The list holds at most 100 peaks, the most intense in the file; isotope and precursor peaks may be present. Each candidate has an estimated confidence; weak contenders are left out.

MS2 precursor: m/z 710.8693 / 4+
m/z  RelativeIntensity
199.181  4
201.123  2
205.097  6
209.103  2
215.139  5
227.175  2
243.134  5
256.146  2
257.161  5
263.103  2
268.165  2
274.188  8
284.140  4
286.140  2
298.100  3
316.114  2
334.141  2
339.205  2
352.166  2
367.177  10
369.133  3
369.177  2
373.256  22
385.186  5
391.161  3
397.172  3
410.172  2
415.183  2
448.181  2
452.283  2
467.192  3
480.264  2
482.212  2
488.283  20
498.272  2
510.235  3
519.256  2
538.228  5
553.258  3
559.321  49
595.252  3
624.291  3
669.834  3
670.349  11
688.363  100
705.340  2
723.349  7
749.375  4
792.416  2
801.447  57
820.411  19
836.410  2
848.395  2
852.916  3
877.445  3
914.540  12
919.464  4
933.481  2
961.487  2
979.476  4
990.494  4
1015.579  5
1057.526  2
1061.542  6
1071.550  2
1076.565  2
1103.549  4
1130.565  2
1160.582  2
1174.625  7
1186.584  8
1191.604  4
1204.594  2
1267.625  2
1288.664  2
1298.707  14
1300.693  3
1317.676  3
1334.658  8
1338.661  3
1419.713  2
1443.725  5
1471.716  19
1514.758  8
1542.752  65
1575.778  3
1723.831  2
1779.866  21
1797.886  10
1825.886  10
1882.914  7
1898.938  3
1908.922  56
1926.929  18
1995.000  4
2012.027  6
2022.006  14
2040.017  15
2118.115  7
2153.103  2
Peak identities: 199.181 is internal LI-CO | 205.097 is b2 | 209.103 is internal HA | 215.139 is internal TL | 227.175 is internal LI | 243.134 is internal IE | 256.146 is internal PW-CO | 257.161 is y2-NH3 | 263.103 is internal FD | 268.165 is internal PVA | 274.188 is y2 | 284.140 is internal PW | 286.140 is internal ADV | 298.100 is internal C(+57.02)H | 316.114 is internal EAD | 334.141 is internal FDA | 339.205 is internal PVAA | 352.166 is b3 | 367.177 is internal PWT-H2O | 369.133 is internal C(+57.02)HA | 373.256 is y3 | 385.186 is internal PWT | 391.161 is internal FDAG | 410.172 is internal FFD | 415.183 is internal EADV | 467.192 is b4 | 488.283 is y4 | 498.272 is internal PWTL | 510.235 is a5 | 538.228 is b5 | 559.321 is y5 | 595.252 is b6 | 670.349 is y6-H2O | 688.363 is y6 | 705.340 is b7-H2O | 723.349 is b7 | 801.447 is y7 | 919.464 is b9 | 1015.579 is y9 | 1061.542 is b11 | 1174.625 is b12 | 1298.707 is y11 | 1334.658 is b13 | 1443.725 is a14 | 1471.716 is b14 | 1514.758 is a15 | 1542.752 is b15 | 1797.886 is a17 | 1825.886 is b17 | 1898.938 is a18 | 1908.922 is b18-H2O | 1926.929 is b18 | 2012.027 is a19 | 2022.006 is b19-H2O | 2040.017 is b19 | 2118.115 is y19 | 2153.103 is b20
Top candidate: GFFDAGKPVAAIC(+57.02)HAPWTLIEADVVR (confidence 99%)
Precursor error: +0.0 ppm
Backbone bonds with an ion: 20 of 25
Protein match: Cysteine protease YraA (yraA1, A0ABY3YVX8)
Residues: 94-119
Protein's organism: Streptomyces rimosus
Precursor neutral mass: 2839.448 Da
Residues whose order the peaks leave open: G1-F2, P8-V9, P16-W17, V25-R26

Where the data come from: The specimen is from Streptomyces rimosus subsp. rimosus. The sample: material: cells. The enzyme used for digestion was trypsin. The peptides were measured on Q Exactive HF. Charge deconvolution was applied to those fragments whose charge was readable.